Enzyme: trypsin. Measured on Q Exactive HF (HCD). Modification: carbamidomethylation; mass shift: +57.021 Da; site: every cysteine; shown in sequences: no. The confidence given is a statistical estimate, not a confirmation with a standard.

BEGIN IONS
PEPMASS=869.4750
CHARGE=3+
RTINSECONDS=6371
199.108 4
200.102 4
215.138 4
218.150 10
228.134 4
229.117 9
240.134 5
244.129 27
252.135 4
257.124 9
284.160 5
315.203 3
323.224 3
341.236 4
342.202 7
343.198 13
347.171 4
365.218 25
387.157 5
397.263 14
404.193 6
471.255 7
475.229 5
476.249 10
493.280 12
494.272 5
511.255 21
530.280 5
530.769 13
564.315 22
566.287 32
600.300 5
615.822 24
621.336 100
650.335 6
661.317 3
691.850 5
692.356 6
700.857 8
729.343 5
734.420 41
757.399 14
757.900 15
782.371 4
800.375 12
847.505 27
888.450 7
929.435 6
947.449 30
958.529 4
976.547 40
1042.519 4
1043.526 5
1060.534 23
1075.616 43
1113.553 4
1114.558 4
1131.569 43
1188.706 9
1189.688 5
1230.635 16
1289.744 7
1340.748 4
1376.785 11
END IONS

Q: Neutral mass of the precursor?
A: That works out to 2605.403 Da: (m/z − 1.00728) × 3.

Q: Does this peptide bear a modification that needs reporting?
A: No modifications to list.

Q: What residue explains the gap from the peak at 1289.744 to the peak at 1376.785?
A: The residue mass of serine (S) is 87.032, which matches the gap of 87.041.

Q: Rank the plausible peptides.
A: SGVVQEEAFLAVSTLVELLGAQFAK (confidence 0.99)

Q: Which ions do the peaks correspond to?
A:
200.102,internal-AQ
215.138,internal-TL
218.150,y2
228.134,internal-VQ
229.117,internal-VE
244.129,b3
257.124,internal-GAQ
315.203,a4
342.202,internal-LVE
343.198,b4
347.171,internal-AQF
365.218,y3
404.193,internal-GAQF
471.255,b5
476.249,y4-NH3
493.280,y4
564.315,y5
600.300,b6
621.336,y6
729.343,b7
734.420,y7
782.371,b8-H2O
800.375,b8
847.505,y8
929.435,b9-H2O
947.449,b9
958.529,y9-H2O
976.547,y9
1042.519,b10-H2O
1043.526,b10-H2O+i
1060.534,b10
1075.616,y10
1113.553,b11-H2O
1114.558,b11-H2O+i
1131.569,b11
1188.706,y11
1230.635,b12
1289.744,y12
1376.785,y13

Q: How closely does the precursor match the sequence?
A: We calculate m/z 869.4740, so the error is +1.1 ppm.